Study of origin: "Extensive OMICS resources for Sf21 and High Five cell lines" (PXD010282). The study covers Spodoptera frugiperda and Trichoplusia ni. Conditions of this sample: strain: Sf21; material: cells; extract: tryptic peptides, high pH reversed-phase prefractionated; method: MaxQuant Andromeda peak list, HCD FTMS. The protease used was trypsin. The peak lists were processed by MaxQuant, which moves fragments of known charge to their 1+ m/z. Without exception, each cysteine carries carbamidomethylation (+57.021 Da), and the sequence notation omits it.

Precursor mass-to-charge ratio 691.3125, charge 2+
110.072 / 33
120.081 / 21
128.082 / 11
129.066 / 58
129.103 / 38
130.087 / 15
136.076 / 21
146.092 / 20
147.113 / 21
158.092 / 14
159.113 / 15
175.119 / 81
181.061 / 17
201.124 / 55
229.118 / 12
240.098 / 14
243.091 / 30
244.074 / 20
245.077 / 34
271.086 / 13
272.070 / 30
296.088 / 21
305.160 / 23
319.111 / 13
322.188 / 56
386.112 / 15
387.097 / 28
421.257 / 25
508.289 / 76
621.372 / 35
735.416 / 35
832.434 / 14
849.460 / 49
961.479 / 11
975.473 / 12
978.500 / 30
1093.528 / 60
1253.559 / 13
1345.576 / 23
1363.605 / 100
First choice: QCDENNLSVFR (very high, 99%)
Explained intensity: 59%
Bond coverage: 10 of 10
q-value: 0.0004
Neutral mass: 1380.610 Da
Peak identities: 175.119 [y(1) +R], 322.188 [y(2) +F], 421.257 [y(3) +V], 508.289 [y(4) +S], 621.372 [y(5) +L], 735.416 [y(6) +N], 849.460 [y(7) +N], 978.500 [y(8) +E], 1093.528 [y(9) +D], 1253.559 [y(10) +C], 158.092 [y(1)-NH3], 305.160 [y(2)-NH3], 832.434 [y(7)-NH3], 961.479 [y(8)-NH3], 271.086 [b(2)-H2O], 272.070 [b(2)-NH3], 386.112 [b(3)-H2O], 387.097 [b(3)-NH3], 201.124 [int. LS], 245.077 [int. DE], 120.081 [imm(F)]